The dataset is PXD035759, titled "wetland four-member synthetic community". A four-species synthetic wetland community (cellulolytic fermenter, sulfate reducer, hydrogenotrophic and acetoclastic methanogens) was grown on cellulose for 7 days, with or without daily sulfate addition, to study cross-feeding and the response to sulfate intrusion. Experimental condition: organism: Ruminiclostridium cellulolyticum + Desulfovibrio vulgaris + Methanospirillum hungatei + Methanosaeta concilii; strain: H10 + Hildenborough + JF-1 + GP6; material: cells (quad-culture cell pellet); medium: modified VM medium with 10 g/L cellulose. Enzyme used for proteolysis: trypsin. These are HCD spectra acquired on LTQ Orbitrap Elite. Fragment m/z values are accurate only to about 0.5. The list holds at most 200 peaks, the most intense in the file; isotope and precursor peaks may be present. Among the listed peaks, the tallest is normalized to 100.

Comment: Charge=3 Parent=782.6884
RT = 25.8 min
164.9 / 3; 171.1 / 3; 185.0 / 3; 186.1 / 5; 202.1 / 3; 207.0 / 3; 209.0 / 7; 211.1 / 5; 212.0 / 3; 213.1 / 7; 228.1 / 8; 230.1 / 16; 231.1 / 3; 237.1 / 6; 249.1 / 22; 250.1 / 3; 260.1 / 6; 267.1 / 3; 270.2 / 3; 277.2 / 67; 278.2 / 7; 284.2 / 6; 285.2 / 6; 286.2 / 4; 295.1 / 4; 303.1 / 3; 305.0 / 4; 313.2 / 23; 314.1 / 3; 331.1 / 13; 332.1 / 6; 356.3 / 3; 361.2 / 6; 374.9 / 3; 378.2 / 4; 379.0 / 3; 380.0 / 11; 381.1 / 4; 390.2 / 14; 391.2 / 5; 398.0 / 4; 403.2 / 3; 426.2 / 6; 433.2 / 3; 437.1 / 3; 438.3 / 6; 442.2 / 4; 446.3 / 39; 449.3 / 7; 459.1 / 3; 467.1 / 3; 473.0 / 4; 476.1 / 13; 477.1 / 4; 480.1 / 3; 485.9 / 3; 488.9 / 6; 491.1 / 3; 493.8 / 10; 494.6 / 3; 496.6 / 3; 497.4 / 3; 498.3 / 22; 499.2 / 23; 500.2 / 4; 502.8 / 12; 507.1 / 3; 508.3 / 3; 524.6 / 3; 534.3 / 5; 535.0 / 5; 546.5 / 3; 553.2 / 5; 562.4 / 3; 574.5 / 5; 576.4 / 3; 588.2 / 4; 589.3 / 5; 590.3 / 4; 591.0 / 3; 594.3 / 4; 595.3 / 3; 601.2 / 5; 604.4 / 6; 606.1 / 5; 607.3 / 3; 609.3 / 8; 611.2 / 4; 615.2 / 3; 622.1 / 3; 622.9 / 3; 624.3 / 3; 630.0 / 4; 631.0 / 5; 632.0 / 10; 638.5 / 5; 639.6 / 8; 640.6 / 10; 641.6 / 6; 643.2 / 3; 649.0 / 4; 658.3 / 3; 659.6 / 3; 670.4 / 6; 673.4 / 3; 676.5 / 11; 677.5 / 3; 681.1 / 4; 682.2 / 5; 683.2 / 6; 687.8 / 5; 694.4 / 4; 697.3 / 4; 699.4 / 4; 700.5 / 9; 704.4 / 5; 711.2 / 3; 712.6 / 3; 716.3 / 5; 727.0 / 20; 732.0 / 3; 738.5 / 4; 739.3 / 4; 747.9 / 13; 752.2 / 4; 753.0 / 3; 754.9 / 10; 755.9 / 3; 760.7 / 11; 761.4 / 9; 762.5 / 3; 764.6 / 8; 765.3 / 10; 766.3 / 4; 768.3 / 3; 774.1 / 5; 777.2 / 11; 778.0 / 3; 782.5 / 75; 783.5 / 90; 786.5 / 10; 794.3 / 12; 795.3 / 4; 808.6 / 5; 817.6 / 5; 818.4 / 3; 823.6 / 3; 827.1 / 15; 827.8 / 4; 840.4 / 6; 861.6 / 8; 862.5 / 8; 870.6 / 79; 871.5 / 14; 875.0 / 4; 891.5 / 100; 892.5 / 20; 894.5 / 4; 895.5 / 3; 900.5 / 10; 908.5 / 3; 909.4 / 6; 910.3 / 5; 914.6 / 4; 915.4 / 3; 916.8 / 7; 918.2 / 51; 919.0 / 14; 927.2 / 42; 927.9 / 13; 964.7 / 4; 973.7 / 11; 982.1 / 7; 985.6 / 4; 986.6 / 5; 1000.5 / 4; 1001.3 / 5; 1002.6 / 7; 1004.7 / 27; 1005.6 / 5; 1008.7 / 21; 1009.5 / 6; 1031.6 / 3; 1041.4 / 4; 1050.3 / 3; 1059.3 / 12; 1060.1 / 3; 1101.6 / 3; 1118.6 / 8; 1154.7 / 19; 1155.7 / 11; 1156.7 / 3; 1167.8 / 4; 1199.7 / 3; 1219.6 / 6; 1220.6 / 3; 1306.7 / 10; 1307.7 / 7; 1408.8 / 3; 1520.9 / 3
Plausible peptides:
* DNTYLSSASTSTSMNSSISQHK, 99%
Mods: none
Formula: C94H152N28O40S
Protein: Stage 0 sporulation protein A homolog (Ccel_1894, B8I399)
Neutral mass: 2345.043 Da
Order taken from the database: D1-N2, S7-A8, S9-T10, S13-M14, S17-I18, S19-Q20, H21-K22
Peak labels: 870.6 = y17^2+ | 918.2 = y18-H2O^2+ | 927.2 = y18^2+ | 313.2 = b3-H2O | 499.2 = y4 | 1008.7 = y19^2+ | 230.1 = b2 | 827.1 = y16^2+ | 747.9 = y14^2+ | 331.1 = b3 | 476.1 = b4-H2O | 1059.3 = y20^2+ | 786.5 = y7 | 1306.7 = y12 | 900.5 = y8 | 1118.6 = y10 | 1307.7 = y12 13C | 284.2 = y2 | 1219.6 = y11 | 699.4 = y6 | 477.1 = b4-H2O 13C | 500.2 = y4 13C | 1220.6 = y11 13C